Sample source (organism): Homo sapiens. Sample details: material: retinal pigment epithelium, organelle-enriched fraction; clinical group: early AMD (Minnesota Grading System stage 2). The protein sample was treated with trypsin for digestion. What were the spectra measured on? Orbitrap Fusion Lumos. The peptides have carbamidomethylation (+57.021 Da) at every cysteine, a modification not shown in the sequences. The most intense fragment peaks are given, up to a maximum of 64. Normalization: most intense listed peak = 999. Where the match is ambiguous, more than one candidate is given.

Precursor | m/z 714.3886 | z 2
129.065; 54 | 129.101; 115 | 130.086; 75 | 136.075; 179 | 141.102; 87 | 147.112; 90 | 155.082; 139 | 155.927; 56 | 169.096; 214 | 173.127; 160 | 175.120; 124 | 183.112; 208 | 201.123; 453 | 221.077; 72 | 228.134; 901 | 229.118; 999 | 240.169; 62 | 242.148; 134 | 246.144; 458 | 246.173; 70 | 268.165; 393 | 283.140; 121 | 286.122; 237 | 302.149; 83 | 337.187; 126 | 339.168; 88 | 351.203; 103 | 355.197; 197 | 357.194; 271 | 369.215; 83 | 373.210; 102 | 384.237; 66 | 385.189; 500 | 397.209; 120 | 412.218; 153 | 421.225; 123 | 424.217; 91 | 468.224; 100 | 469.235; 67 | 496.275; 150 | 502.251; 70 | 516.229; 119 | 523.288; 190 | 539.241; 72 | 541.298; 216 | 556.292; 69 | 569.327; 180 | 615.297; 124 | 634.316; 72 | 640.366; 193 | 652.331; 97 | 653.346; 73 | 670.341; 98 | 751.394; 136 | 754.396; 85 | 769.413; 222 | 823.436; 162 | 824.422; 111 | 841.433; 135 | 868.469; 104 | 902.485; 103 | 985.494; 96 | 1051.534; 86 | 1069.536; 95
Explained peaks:
246.14  y2
229.12  b2
397.21  b4
496.28  b5
670.34  b7
769.41  b8
868.47  b9
1069.54  b11
228.13  y2-H2O
652.33  b7-H2O
751.39  b8-H2O
1051.53  b11-H2O
201.12  a2
369.22  a4
268.17  int. PAV
355.20  int. PAVS
373.21  int. VSSV
541.30  int. PAVSSV
Proposed peptides:
- VEPAVSSVVNSIQV, probability 99%
Precursor mass error: -2.9 ppm | Explained intensity: 46% | Cleavages seen: 8 of 13 | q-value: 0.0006 | Specificity: one end was not made by the enzyme | Stretches of unproven order: V1-E2, P3-A4, N10-S11, Q13-V14